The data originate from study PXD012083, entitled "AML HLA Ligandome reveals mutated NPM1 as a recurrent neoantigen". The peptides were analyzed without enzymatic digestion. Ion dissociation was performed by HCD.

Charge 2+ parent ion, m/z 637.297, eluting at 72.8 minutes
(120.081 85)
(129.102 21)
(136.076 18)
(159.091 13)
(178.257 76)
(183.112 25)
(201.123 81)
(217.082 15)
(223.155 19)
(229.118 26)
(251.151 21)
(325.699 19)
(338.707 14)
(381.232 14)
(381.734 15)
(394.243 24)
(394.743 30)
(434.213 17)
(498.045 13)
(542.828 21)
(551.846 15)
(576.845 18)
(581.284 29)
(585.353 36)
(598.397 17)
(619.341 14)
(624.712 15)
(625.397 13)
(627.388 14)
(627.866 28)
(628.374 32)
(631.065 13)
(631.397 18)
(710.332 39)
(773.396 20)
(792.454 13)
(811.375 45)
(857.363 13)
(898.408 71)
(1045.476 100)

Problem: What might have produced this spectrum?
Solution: EVFSTEFQMR (prob. 99%)

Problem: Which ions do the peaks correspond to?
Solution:
m/z 120.081: imm F
m/z 201.123: a2
m/z 229.118: b2
m/z 434.213: y3
m/z 581.284: y4
m/z 710.332: y5
m/z 811.375: y6
m/z 898.408: y7
m/z 1045.476: y8

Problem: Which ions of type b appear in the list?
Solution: b2.

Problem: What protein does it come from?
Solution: SH2 domain-containing protein 3C (SH2D3C, Q8N5H7), residues 812 to 821.

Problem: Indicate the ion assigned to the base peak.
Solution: m/z 1045.476 is due to y8, that is, the last 8 residues (FSTEFQMR), charge 1+.

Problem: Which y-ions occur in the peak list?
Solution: y3, y4, y5, y6, y7 and y8.